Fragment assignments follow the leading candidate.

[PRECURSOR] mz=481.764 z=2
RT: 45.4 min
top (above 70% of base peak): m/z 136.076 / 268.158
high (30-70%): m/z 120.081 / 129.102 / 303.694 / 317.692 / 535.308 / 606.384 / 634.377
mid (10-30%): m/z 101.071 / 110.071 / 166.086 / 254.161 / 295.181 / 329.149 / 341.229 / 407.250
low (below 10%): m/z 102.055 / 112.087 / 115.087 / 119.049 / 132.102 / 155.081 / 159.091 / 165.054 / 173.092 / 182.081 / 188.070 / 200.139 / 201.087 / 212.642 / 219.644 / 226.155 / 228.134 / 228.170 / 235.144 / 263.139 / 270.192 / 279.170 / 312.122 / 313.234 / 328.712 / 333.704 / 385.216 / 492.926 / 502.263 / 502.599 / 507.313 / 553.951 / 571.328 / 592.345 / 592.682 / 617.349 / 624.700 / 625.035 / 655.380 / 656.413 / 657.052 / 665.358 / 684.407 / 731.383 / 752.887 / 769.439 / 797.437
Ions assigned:
y1 +F 166.086
y2 +Y 329.149
b2 +RL 270.192
b3 +H 407.250
b4 +Q 535.308
b4++ 268.158
b5 +V 634.377
b5++ 317.692
b6 +Y 797.437
b5-NH3 617.349
a4 507.313
a5 606.384
int. QV-CO 200.139
int. QV 228.134
int. VY-CO 235.144
int. VY 263.139
immonium Q 101.071
immonium H 110.071
immonium R-NH3 112.087
immonium F 120.081
immonium Y 136.076
What it could be: {"RLHQVYF": "95%", "HRIQVYF": "5%"}
More than one sequence is compatible with the scan.
Modified residues: none | Formula: C46H67N13O10 | Share of listed intensity explained: 66% | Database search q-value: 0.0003 | Protein: Synaptophysin (SYP, P08247) | Protein positions: 76-82 | Order not fixed by the main ion series: R1-L2

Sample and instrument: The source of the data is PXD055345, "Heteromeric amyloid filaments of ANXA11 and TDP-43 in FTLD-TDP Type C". The sample derives from Homo sapiens. The sample: material: prefrontal cortex, sarkosyl-insoluble filament extract; clinical group: FTLD-TDP type C; extract: sarkosyl-insoluble, chymotrypsin digest; fraction: 4. The peptides result from digestion with chymotrypsin. The peptide ions were fragmented by HCD; the mass spectrometer was Q Exactive Plus.